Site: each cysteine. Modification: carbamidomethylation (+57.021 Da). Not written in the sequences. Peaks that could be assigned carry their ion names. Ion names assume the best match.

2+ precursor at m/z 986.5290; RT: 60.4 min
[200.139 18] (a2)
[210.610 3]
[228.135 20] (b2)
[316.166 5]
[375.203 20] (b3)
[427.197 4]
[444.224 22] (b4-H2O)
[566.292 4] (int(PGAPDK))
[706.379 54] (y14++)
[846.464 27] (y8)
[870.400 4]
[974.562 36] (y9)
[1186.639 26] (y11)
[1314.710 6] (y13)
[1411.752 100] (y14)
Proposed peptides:
  NLFSVPGAPDKPTVSSVTR	90%
PTMs: none
Molecular formula: C87H142N24O28
Calculated monoisotopic mass: 1971.0425 Da
Precursor mass error: +0.5 ppm
Explained intensity: 96%
Bonds covered: 7 of 18
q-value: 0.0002
Protein match: Titin (Ttn, A2ASS6)

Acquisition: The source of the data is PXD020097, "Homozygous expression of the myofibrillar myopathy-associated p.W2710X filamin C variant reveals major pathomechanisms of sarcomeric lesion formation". The sample under study is from Mus musculus. The sample: material: soleus muscle fiber sarcoplasm, laser-microdissected; extract: tryptic digest. Proteins were digested with trypsin. Data acquired on Q Exactive.